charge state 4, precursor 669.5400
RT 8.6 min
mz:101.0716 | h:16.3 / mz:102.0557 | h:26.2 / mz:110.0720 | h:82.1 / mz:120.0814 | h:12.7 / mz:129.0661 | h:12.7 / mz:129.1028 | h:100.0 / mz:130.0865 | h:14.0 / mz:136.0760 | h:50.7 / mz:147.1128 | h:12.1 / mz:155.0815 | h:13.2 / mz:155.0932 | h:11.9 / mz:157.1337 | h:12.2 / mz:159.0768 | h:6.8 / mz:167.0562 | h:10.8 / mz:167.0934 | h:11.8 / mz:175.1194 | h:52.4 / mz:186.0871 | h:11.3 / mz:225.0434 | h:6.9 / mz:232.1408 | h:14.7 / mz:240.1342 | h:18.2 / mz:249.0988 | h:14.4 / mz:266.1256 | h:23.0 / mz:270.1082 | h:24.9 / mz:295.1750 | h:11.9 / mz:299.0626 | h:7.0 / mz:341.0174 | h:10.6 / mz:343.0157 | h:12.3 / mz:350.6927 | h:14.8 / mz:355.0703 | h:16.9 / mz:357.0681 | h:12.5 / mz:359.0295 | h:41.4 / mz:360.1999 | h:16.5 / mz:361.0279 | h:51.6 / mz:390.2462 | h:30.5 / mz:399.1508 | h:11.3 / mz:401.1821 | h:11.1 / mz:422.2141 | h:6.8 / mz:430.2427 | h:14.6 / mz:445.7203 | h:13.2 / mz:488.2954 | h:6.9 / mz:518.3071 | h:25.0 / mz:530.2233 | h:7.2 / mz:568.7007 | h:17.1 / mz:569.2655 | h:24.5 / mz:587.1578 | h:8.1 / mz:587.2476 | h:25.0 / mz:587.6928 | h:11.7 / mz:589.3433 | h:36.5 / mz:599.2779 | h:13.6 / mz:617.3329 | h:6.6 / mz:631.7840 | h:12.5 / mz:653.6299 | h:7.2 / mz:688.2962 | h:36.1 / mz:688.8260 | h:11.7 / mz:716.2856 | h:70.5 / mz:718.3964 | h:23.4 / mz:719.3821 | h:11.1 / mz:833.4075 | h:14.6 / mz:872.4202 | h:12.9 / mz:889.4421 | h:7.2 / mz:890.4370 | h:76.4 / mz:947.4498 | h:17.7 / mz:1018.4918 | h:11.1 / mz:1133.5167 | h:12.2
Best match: REDEGEPGDEGQLEDEGSQEKQGR isolated at M+1
Assignment confidence: 45%
Runners-up: REDEGEPGDEGQ[Deamidated]LEDEGSQEKQGR, probability 25%; REDEGEPGDEGQLEDEGSQ[Deamidated]EKQGR, probability 20%
Protein match: Transcription elongation factor A protein-like 3 (TCEAL3, Q969E4); Protein's organism: Homo sapiens
Peaks accounted for, taking the likeliest candidate: Q immonium 101.0716, E immonium 102.0557, y1 175.1194, y2 232.1408, internal PGD 270.1082, y3 360.1999, internal EPGD 399.1508, b3 401.1821, y4 488.2954, b4 530.2233, b5 587.2476, y5 617.3329, y11^2 631.7840, y18^3 653.6299, a6 688.2962, b6 716.2856, y8-NH3 872.4202, y8 889.4421, y9 1018.4918, y10 1133.5167

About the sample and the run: The specimen is from Homo sapiens. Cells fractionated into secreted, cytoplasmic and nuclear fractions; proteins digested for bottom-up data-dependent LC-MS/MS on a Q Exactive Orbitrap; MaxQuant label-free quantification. Conditions of this sample: material: primary fibroblasts; treatment: untreated control; extract: cytoplasmic fraction; method: LC-MS/MS data-dependent, Q Exactive, label-free. Cleaved with trypsin. Fragmentation by HCD.